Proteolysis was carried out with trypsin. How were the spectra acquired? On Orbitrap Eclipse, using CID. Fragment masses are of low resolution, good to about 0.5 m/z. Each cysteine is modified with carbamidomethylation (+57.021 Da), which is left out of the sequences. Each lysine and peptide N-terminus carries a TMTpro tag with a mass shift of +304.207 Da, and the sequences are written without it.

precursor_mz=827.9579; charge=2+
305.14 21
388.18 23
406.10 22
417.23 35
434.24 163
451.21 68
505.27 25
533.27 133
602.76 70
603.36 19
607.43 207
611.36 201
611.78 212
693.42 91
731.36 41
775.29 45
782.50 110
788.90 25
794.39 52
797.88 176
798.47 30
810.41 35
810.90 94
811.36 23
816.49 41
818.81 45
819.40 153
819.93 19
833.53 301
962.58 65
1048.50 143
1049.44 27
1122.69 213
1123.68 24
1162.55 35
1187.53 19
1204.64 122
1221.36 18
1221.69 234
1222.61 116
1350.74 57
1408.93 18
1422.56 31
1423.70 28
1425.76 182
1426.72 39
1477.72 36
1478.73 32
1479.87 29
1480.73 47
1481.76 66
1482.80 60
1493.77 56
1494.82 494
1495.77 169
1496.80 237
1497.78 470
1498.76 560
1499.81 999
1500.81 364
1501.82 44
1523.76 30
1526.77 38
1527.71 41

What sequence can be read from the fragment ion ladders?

The precursor has m/z 827.9579 and charge 2+, which gives a neutral mass of 1653.901 Da.

y series from the C-terminal end, starting value H2O + H+ (19.018):
y1 451.21: +432.19 = K(+304.21)
y2 607.43: +156.22 = R
y4 833.53: +226.10 = a gap that may be E + P, or L/I + L/I (this step gives no order)
y5 962.58: +129.05 = E
y6 1122.69: +160.11 = C(+57.02)
y7 1221.69: +99.00 = V
The whole peptide (MH+) lies 433.22 above the last y ion, matching E with the terminal +304.21

b ions, from the N-terminus, starting at a proton (1.007):
b1 434.24: +433.23 = E with the terminal +304.21
b2 533.27: +99.03 = V
b3 693.42: +160.15 = C(+57.02)
b 1048.50: +355.08 = a gap of unknown composition
b 1204.64: +156.14 = R
How far from the last b ion to MH+ minus water? 432.26 = K(+304.21)

Putting the steps together: EVCE[gap 226.10]RK. This is not a full sequence.

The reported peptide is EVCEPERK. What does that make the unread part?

The gap of 226.10 is PE, calculated 226.095.
Peptide mass: 1653.901 Da (calculated).

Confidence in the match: confident, 99%
Annotation: 451.21 -> y(1), 607.43 -> y(2), 833.53 -> y(4), 417.23 -> y(4)++, 962.58 -> y(5), 1122.69 -> y(6), 1221.69 -> y(7), 611.78 -> y(7)++, 434.24 -> b(1), 533.27 -> b(2), 693.42 -> b(3), 1048.50 -> b(6), 1204.64 -> b(7), 816.49 -> y(4)-NH3, 1187.53 -> b(7)-NH3, 505.27 -> a(2), 794.39 -> a(4), 1049.44 -> b(6) isotope, 1123.68 -> y(6) isotope, 1222.61 -> y(7) isotope